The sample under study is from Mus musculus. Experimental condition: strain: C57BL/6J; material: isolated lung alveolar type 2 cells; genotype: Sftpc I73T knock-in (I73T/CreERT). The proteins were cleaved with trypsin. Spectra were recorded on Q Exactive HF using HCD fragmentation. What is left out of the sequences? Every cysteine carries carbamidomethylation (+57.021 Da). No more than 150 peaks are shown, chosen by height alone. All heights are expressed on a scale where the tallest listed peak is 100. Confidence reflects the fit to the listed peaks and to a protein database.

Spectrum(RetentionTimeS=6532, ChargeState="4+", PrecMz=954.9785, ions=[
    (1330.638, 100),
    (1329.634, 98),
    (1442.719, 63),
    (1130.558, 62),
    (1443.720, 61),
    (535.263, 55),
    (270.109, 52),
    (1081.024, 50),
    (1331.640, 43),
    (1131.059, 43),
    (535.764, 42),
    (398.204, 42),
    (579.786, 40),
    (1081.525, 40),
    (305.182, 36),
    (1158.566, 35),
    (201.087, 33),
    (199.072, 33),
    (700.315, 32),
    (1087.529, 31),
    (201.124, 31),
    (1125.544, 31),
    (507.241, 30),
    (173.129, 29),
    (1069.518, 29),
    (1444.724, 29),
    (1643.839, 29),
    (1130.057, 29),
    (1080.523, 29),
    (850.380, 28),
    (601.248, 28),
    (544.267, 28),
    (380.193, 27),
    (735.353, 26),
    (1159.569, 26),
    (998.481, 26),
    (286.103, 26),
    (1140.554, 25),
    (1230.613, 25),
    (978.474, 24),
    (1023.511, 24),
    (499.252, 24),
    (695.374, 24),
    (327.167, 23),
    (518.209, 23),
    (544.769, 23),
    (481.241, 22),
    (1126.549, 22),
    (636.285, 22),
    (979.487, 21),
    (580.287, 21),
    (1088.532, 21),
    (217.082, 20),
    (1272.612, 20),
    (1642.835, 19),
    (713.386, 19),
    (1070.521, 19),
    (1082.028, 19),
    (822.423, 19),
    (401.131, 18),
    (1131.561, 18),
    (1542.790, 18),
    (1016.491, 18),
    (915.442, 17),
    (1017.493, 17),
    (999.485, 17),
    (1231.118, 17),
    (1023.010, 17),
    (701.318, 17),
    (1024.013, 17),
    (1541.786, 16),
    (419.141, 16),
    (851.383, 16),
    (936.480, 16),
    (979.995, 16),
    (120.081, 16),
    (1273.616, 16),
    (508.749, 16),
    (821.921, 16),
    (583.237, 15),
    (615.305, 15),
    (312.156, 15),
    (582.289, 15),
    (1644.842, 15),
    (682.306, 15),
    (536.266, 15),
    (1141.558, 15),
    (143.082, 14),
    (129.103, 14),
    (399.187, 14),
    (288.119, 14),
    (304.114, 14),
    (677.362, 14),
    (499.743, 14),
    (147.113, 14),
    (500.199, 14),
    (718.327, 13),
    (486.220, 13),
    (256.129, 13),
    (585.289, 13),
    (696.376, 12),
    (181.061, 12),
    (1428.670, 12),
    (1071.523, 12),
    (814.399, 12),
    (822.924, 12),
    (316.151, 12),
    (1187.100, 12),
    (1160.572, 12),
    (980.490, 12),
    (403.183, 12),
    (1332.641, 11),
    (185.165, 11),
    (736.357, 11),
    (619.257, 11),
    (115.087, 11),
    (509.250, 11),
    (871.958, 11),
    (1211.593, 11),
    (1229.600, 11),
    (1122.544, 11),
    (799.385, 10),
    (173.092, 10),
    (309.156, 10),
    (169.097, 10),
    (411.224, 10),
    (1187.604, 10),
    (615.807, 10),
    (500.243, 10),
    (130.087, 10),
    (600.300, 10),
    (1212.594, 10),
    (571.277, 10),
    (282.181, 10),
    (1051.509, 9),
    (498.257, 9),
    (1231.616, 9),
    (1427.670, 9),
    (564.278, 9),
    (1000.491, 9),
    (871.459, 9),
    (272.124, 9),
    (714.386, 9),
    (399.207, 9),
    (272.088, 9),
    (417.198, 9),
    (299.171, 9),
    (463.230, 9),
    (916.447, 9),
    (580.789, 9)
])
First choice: TGPAATTLSDTAAAESLVDSSEVTVIGFFKDVESDSAK - 90%
Formula: C164H262N40O64
Error: +9.7 ppm
Bonds covered: 28 of 37
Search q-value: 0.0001
Protein match: Protein disulfide-isomerase (P4hb, P09103)
Taxon: Mus musculus
Observed mass: 3815.885 Da
Fragment assignments: 1330.64 is y12 iso1, 1329.63 is y12, 1442.72 is y13, 1130.56 is y21^2 iso1, 1443.72 is y13 iso1, 270.11 is int DTA-H2O, 1081.02 is y20^2 iso1, 1331.64 is y12 iso2, 1131.06 is y21^2 iso2, 398.20 is b5, 1081.53 is y20^2 iso2, 305.18 is y3, 1158.57 is b13, 201.09 is int AE, 199.07 is int DT-H2O, 1087.53 is b12, 201.12 is y2-NH3, 1125.54 is y10, 507.24 is y5, 1069.52 is b12-H2O, 1444.72 is y13 iso2, 1643.84 is y15 iso1, 1130.06 is y21^2, 1080.52 is y20^2, 850.38 is y8, 380.19 is b5-H2O, 735.35 is y7, 1159.57 is b13 iso1, 998.48 is b11-H2O, 286.10 is int SDT-H2O, 1140.55 is y33^3, 978.47 is y9, 1023.51 is y19^2 iso1, 499.25 is b6, 695.37 is b8-H2O, 327.17 is b4, 481.24 is b6-H2O, 1126.55 is y10 iso1, 636.29 is y6, 1088.53 is b12 iso1, 217.08 is int DT, 1272.61 is y11, 1642.84 is y15, 713.39 is b8, 1070.52 is b12-H2O iso1, 1082.03 is y20^2 iso3, 822.42 is y15^2 iso1, 1131.56 is y21^2 iso3, 1542.79 is y14 iso1, 1016.49 is b11, 915.44 is b10, 1017.49 is b11 iso1, 999.49 is b11-H2O iso1, 1023.01 is y19^2, 1024.01 is y19^2 iso2, 1541.79 is y14, 419.14 is int DSSE, 851.38 is y8 iso1, 120.08 is F immonium, 1273.62 is y11 iso1, 821.92 is y15^2, 582.29 is b7-H2O, 1644.84 is y15 iso2, 143.08 is int AA, 129.10 is y1-H2O, 288.12 is int DTA, 304.11 is int SDT, 147.11 is y1, 718.33 is y7-NH3, 256.13 is b3, 696.38 is b8-H2O iso1, 1428.67 is b16-H2O iso1, 1071.52 is b12-H2O iso2, 822.92 is y15^2 iso2, 316.15 is int LSD, 1160.57 is b13 iso2, 403.18 is y4-NH3, 1332.64 is y12 iso3, 736.36 is y7 iso1, 619.26 is y6-NH3, 115.09 is int AA-CO, 871.96 is y16^2 iso1, 1211.59 is b14-H2O, 1229.60 is b14, 173.09 is int AT, 309.16 is b4-H2O, 169.10 is int PA, 130.09 is y1-NH3, 600.30 is b7, 1212.59 is b14-H2O iso1, 1427.67 is b16-H2O, 1000.49 is b11-H2O iso2, 871.46 is y16^2, 272.12 is int AAE, 714.39 is b8 iso1, 399.21 is b5 iso1, 417.20 is int TLSD, 299.17 is a4, 916.45 is b10 iso1